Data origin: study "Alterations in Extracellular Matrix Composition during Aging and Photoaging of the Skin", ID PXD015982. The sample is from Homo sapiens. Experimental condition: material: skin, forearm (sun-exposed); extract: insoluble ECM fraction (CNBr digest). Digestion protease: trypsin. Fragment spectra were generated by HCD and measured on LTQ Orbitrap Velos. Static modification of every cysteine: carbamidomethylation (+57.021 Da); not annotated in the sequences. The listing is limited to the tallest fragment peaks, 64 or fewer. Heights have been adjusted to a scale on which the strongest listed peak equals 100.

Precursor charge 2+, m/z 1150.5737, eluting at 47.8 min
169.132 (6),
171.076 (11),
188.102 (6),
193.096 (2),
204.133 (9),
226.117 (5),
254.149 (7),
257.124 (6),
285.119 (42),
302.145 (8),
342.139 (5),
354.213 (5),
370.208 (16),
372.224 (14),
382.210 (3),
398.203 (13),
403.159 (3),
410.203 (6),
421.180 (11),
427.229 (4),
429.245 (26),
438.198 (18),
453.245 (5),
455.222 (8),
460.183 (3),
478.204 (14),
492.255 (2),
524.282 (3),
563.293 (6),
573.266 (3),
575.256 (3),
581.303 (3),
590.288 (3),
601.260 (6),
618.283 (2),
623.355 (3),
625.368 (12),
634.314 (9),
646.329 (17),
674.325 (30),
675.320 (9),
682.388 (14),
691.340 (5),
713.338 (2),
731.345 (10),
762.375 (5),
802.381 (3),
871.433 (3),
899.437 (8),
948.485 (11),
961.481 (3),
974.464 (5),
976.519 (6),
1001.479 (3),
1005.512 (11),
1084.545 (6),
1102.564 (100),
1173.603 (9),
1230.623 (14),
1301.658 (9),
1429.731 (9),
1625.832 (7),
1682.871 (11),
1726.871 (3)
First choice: GYP(+15.99)GNIGPVGAAGAPGP(+15.99)H(+15.99)GPVGPAGK [25%] / GYP(+15.99)GNIGPVGAAGAP(+15.99)GP(+15.99)HGPVGPAGK [10%]
Observed mass: 2299.133 Da
Peak assignments (first sequence): internal P(+15.99)G at 171.076, a2 at 193.096, y2 at 204.133, internal GAP at 226.117, internal GPV at 254.149, internal GAAG at 257.124, internal P(+15.99)GN at 285.119, y4-H2O at 354.213, y4 at 372.224, internal NIGP at 382.210, internal P(+15.99)GNI at 398.203, internal PGP(+15.99)H(+15.99) at 421.180, y5 at 429.245, internal PVGAAG at 453.245, internal P(+15.99)GNIG at 455.222, internal PGP(+15.99)H(+15.99)G at 478.204, internal PGP(+15.99)H(+15.99)GP at 575.256, b6-NH3 at 601.260, b6 at 618.283, y7 at 625.368, y8 at 682.388, b9 at 871.433, y10 at 948.485, y11 at 1005.512, y12 at 1102.564, y13 at 1173.603, y14 at 1230.623, y15 at 1301.658, y17 at 1429.731, y19 at 1625.832, y20 at 1682.871